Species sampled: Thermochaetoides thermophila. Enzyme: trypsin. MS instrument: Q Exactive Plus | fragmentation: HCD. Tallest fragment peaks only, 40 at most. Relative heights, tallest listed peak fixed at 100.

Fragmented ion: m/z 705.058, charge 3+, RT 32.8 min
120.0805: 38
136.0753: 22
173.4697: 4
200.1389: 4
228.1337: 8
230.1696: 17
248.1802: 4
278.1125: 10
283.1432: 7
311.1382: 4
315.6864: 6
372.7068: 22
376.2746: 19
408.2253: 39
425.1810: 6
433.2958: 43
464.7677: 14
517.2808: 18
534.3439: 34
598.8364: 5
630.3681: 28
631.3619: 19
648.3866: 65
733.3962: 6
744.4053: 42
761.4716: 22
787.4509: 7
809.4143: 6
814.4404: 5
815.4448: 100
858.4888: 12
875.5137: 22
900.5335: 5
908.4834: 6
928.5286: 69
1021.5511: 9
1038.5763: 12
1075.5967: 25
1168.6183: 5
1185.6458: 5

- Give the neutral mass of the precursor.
  2112.152 Da, calculated as (m/z − 1.00728) × 3.

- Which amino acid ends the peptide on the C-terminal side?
  Lysine, written K.

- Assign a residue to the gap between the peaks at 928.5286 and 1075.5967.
  The two peaks differ by 147.0681; this matches phenylalanine (F), residue mass 147.0684.

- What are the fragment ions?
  {"y1+ +K(tmt)": 376.2746, "y2+ +G": 433.2958, "y3+ +T": 534.3439, "y4+ +N": 648.3866, "y5+ +L": 761.4716, "y6+ +N": 875.5137, "y7+ +Y": 1038.5763, "y8+ +F": 1185.6458, "b3+ +(tmt)-DAT": 517.2808, "b4+ +I": 630.3681, "b5+ +N": 744.4053, "b6+ +A": 815.4448, "b7+ +L": 928.5286, "b8+ +F": 1075.5967, "y4-NH3+": 631.3619, "y6-NH3+": 858.4888, "y7-NH3+": 1021.5511, "y8-NH3+": 1168.6183, "y11-H2O++": 733.3962, "a6+": 787.4509, "a7+": 900.5335, "int(IN-CO)": 200.1389, "int(IN)": 228.1337, "int(YN)": 278.1125, "int(FY-CO)": 283.1432, "int(FY)": 311.1382, "int(FYN)": 425.1810, "F immonium": 120.0805, "Y immonium": 136.0753, "whole tag": 230.1696}

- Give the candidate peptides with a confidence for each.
  (tmt)-DATINALFYNLNTGK(tmt) (confidence 99%)

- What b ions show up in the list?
  b3, b4, b5, b6, b7 and b8.

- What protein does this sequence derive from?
  tRNA nucleotidyltransferase-like protein (CTHT_0033980, G0S630, Chaetomium thermophilum), residues 179 to 193.

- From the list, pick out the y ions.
  y1, y2, y3, y4, y5, y6, y7 and y8.